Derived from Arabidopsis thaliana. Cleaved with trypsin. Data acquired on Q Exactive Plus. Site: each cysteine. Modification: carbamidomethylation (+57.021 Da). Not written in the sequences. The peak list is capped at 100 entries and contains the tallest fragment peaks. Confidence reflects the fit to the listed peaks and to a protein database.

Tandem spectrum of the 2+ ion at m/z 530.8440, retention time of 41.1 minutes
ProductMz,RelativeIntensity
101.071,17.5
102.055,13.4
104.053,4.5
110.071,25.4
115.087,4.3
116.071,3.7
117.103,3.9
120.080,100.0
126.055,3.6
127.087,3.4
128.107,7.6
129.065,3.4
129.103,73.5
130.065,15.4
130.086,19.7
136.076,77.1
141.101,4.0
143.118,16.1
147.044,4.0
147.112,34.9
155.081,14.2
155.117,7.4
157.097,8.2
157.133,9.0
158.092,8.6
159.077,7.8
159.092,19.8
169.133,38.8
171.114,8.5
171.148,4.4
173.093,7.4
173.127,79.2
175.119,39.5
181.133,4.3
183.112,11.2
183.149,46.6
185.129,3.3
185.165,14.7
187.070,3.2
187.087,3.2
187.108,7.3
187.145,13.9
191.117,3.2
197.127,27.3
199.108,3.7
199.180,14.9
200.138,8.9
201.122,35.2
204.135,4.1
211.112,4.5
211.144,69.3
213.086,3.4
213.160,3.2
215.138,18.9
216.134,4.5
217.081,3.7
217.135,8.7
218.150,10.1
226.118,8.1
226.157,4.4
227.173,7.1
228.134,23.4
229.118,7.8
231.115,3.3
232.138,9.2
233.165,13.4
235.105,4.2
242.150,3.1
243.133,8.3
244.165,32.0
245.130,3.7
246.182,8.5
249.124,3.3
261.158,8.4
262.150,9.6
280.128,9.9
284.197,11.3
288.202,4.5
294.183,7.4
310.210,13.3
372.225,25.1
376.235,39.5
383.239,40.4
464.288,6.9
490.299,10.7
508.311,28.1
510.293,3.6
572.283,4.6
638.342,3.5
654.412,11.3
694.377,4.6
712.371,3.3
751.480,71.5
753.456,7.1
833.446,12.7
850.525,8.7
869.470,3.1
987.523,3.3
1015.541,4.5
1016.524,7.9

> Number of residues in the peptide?
10 residues in total.

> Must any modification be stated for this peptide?
No.

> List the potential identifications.
LPVPPVTIPK [high, 95%]

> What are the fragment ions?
{"129.103": "y1-H2O", "751.480": "y7", "211.144": "b2", "183.149": "a2", "376.235": "y7^2", "147.112": "y1", "244.165": "y2", "508.311": "internal PPVTI", "130.086": "y1-NH3", "310.210": "b3", "654.412": "y6", "490.299": "internal PVPPV", "850.525": "y8"}

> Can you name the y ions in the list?
y1, y2, y6, y7 and y8.